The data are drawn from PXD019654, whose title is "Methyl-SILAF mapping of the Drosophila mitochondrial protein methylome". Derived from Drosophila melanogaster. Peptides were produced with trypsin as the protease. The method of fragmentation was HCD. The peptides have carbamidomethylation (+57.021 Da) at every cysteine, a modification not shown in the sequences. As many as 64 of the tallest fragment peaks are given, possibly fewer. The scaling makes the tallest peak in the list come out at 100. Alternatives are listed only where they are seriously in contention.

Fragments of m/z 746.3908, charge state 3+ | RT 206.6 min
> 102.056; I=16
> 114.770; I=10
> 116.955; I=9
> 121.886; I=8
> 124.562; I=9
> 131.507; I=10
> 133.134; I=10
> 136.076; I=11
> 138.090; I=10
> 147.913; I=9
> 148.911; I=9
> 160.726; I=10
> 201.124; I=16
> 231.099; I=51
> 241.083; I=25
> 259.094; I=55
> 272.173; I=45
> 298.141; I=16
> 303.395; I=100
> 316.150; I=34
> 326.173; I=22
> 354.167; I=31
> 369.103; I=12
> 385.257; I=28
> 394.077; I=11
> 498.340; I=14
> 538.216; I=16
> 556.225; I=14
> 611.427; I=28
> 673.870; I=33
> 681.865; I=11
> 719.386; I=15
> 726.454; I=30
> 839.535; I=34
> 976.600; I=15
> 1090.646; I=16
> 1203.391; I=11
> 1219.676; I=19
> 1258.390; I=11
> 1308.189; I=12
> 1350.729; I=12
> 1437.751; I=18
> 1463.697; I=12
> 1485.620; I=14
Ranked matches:
#1 EEISDLLSMENHIDLIIPR | 99%
Matched intensity: 59%
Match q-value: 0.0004
Species: Drosophila melanogaster
Measured neutral mass: 2236.151 Da
Fragment annotation:
m/z 102.056: a1
m/z 201.124: internal IS
m/z 231.099: a2
m/z 241.083: b2-18
m/z 259.094: b2
m/z 272.173: y2
m/z 298.141: internal ISD-18
m/z 316.150: internal ISD
m/z 354.167: b3-18
m/z 385.257: y3
m/z 498.340: y4
m/z 556.225: b5-18
m/z 611.427: y5
m/z 719.386: y12^2
m/z 726.454: y6
m/z 839.535: y7
m/z 976.600: y8
m/z 1090.646: y9
m/z 1219.676: y10
m/z 1350.729: y11
m/z 1437.751: y12